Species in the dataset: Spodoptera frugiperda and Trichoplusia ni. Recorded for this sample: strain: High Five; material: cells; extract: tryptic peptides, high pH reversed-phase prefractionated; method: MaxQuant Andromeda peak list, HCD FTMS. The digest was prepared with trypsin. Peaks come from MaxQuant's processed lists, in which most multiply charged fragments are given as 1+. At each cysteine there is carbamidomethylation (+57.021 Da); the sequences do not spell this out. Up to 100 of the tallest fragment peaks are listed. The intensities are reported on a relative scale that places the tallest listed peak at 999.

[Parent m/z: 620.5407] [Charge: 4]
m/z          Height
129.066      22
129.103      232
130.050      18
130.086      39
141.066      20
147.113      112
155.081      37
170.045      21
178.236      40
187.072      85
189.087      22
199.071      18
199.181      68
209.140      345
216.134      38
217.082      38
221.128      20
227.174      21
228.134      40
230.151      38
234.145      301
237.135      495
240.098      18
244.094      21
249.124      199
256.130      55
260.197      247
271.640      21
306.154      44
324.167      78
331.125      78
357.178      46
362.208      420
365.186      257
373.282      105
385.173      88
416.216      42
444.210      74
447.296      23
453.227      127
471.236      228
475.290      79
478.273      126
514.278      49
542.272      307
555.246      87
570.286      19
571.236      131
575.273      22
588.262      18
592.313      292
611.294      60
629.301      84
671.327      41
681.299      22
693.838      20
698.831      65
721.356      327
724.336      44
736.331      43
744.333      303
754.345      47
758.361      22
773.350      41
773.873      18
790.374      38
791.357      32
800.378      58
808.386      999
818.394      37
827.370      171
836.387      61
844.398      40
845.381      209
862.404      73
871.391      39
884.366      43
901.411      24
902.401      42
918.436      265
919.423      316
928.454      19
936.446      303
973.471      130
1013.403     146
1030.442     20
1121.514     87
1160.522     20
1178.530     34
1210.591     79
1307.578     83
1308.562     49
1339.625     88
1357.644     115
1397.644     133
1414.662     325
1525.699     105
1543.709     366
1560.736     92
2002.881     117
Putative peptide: HVSFASDTKPGTEGEQSENLMSK, confident, 99%
Intensity explained: 74%; Bond coverage: 18 of 22; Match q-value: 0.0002; From protein: Protein lava lamp-like (LOC113508037, A0A7E5X0V2); Measured neutral mass: 2478.134 Da
Marked peaks: 808.386 (y7) | 237.135 (b2) | 1543.709 (b15) | 209.140 (a2) | 721.356 (y6) | 1414.662 (b14) | 919.423 (y8-NH3) | 542.272 (b5) | 744.333 (b7) | 936.446 (y8) | 234.145 (y2) | 592.313 (y5) | 918.436 (y8-H2O) | 365.186 (y3) | 129.103 (y1-H2O) | 471.236 (b4) | 845.381 (b8) | 827.370 (b8-H2O) | 1397.644 (b14-NH3) | 571.236 (internal PGTEGE) | 973.471 (b9) | 478.273 (y4) | 1357.644 (b13) | 147.113 (y1) | 1525.699 (b15-H2O) | 1339.625 (b13-H2O) | 385.173 (internal PGTE) | 187.072 (internal EG) | 629.301 (b6) | 1210.591 (b12-H2O) | 331.125 (internal SEN) | 324.167 (b3) | 444.210 (internal SENL) | 698.831 (b14-H2O^2) | 836.387 (b16^2) | 611.294 (b6-H2O) | 256.130 (internal PGT) | 514.278 (a5) | 357.178 (internal ENL) | 306.154 (b3-H2O) | 228.134 (internal NL) | 130.086 (y1-NH3) | 871.391 (b17-NH3^2) | 217.082 (internal DT) | 790.374 (y7-H2O) | 230.151 (internal TK) | 216.134 (y2-H2O) | 155.081 (internal PG) | 791.357 (y7-NH3) | 189.087 (internal DT-CO) | 244.094 (internal EN) | 271.640 (b5^2) | 199.071 (internal DT-H2O)